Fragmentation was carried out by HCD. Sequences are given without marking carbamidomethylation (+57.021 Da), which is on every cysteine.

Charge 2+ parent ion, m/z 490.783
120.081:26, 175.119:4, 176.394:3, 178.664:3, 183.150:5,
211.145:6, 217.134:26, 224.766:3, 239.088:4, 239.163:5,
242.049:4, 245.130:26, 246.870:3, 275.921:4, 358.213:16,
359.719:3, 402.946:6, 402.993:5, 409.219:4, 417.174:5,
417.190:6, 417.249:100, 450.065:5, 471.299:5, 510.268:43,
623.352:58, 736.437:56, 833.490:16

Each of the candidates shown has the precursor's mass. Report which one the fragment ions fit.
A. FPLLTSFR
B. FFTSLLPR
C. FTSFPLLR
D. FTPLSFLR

It is A, FPLLTSFR.

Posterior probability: 0.99
Peak labels: 120.081: imm. F, 175.119: y1, 183.150: int PL-28, 211.145: int PL, 217.134: a2, 245.130: b2, 358.213: b3, 359.719: y6-18^2+, 409.219: y3, 417.249: y7^2+, 471.299: b4, 510.268: y4, 623.352: y5, 736.437: y6, 833.490: y7